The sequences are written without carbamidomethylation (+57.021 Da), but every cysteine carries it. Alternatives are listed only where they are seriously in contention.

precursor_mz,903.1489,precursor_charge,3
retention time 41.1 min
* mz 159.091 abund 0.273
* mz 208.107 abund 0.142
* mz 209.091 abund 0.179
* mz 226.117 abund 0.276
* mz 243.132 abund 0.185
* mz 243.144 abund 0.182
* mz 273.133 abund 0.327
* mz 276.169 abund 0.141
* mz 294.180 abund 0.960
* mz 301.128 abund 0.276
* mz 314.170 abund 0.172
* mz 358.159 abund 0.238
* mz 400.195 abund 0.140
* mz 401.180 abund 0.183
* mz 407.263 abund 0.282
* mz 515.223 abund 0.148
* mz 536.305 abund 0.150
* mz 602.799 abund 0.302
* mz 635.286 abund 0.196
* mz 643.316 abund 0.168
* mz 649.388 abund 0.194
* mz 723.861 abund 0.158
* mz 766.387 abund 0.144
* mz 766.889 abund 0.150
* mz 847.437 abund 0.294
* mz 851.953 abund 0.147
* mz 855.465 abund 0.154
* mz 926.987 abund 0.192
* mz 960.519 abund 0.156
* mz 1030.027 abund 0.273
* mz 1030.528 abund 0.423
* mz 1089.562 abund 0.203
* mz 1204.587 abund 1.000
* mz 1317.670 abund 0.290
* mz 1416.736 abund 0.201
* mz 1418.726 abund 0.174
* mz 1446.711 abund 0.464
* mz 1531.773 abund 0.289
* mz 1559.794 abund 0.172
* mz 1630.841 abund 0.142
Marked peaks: 294.180 -> y2 +FK, 407.263 -> y3 +I, 536.305 -> y4 +E, 649.388 -> y5 +I, 926.987 -> y15^2+, 243.144 -> b2 +KN, 643.316 -> b5 +WVD, 855.465 -> b7 +VI, 1030.027 -> b17^2+, 276.169 -> y2-H2O, 226.117 -> b2-NH3, 314.170 -> internal VDV, 358.159 -> internal LED, 400.195 -> internal NWV, 401.180 -> internal WVD, 515.223 -> internal NWVD, 635.286 -> internal PHRED, 159.091 -> Imm-W, 1030.528 -> b17^2+ 13C
Best hit: KNWVDVIPHREDVLLEDIEIFK
Reliability: probable, 90%
Calculated mass: 2706.4381 Da | Precursor mass error: -4.9 ppm | Matched intensity: 47% | Backbone bonds with an ion: 7 of 21 | Protein's organism: Flavobacterium johnsoniae

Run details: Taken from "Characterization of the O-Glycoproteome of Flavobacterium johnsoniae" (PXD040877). The biological material was derived from Flavobacterium johnsoniae UW101. Experimental condition: strain: UW101; material: soluble fraction; extract: SDS-PAGE gel bands, trypsin digest. Protease: trypsin. Measurements were performed with Orbitrap Fusion Lumos as the instrument.